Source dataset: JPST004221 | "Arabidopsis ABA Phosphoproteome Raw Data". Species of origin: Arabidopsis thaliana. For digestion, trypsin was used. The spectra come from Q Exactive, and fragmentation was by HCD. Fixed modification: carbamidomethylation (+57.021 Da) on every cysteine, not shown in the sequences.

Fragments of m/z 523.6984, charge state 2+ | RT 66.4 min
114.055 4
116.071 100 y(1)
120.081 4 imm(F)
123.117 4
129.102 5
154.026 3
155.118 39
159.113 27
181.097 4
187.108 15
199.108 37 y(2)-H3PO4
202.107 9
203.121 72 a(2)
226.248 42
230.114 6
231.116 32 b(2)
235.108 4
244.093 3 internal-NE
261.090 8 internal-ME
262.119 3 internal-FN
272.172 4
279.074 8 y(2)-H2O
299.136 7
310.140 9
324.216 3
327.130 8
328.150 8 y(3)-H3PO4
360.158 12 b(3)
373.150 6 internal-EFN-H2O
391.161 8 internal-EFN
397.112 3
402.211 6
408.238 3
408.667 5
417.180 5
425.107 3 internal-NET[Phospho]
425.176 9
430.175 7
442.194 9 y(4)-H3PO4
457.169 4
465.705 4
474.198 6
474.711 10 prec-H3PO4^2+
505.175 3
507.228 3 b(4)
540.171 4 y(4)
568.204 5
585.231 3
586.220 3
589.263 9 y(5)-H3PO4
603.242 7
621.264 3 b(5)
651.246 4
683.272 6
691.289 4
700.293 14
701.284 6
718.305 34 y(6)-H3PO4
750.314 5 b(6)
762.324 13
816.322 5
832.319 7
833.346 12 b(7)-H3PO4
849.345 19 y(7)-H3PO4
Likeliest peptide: VMEFNET[Phospho]P - 0.99
Molecular formula: C42H64N9O18PS; Precursor mass error: -0.5 ppm; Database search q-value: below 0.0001; Order taken from the database: V1-M2